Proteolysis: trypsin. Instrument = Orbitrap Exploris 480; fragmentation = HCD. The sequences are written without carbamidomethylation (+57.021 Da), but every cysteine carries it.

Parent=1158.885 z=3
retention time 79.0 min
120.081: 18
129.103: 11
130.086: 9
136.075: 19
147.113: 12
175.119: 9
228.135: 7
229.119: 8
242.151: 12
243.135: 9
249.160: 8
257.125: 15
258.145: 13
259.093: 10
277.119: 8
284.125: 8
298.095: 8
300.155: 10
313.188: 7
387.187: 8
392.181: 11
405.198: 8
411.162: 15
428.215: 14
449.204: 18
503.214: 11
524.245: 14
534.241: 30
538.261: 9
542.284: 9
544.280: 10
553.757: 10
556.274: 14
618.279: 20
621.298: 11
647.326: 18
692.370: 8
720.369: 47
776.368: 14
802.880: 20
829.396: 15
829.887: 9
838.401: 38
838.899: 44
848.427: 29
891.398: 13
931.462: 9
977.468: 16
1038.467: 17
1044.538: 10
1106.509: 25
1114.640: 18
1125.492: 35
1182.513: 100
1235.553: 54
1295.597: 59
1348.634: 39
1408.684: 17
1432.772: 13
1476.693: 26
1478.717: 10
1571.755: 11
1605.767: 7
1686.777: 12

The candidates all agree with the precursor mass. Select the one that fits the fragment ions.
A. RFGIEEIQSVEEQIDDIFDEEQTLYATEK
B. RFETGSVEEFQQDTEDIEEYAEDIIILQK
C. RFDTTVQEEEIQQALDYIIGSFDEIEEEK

C (RFDTTVQEEEIQQALDYIIGSFDEIEEEK).

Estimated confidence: 0.99
Peak labels:
* 147.113 = y1
* 405.198 = y3
* 534.241 = y4
* 647.326 = y5
* 776.368 = y6
* 891.398 = y7
* 1038.467 = y8
* 1125.492 = y9
* 1182.513 = y10
* 1295.597 = y11
* 1408.684 = y12
* 1571.755 = y13
* 1686.777 = y14
* 621.298 = b5
* 720.369 = b6
* 848.427 = b7
* 977.468 = b8
* 1106.509 = b9
* 553.757 = b9²⁺
* 1235.553 = b10
* 618.279 = b10²⁺
* 1348.634 = b11
* 1476.693 = b12
* 802.880 = b13²⁺
* 838.401 = b14²⁺
* 129.103 = y1-H2O
* 130.086 = y1-NH3
* 258.145 = y2-H2O
* 387.187 = y3-H2O
* 829.396 = b14-H2O²⁺
* 829.887 = b14-NH3²⁺
* 692.370 = a6
* 228.135 = int. VQ
* 229.119 = int. LD
* 242.151 = int. IQ
* 243.135 = int. EI
* 257.125 = int. QQ
* 259.093 = int. EE
* 300.155 = int. ALD
* 313.188 = int. QAL
* 392.181 = int. LDY
* 428.215 = int. QALD
* 120.081 = imm. F
* 136.075 = imm. Y
* 838.899 = b14²⁺ 13C